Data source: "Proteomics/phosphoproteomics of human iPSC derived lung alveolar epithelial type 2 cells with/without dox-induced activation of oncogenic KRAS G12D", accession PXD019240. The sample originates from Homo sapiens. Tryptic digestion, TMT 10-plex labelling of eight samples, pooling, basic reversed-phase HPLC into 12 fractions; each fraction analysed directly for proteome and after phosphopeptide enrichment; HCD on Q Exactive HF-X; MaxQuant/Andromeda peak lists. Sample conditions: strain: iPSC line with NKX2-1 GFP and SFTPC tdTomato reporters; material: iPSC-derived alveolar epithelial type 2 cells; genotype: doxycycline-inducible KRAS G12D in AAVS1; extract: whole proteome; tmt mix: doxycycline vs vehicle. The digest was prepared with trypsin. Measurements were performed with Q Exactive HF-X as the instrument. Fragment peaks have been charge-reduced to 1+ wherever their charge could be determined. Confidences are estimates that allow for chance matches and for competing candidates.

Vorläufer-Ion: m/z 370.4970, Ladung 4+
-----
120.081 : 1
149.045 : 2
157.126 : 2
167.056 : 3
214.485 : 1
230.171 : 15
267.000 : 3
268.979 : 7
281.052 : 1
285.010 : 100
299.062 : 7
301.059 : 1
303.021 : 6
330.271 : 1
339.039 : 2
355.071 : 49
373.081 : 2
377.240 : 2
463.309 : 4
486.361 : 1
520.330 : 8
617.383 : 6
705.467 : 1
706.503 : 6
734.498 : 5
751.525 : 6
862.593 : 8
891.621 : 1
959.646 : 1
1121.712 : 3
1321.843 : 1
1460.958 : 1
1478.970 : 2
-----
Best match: FK(+229.16)K(+229.16)PGSK(+229.16) (likely)
Measured neutral mass: 1477.959 Da
Assignments: immonium F (120.081), tag ion (230.171), y2 (463.309), y3 (520.330), y4 (617.383), b3 (862.593), b4 (959.646), prec (1478.970)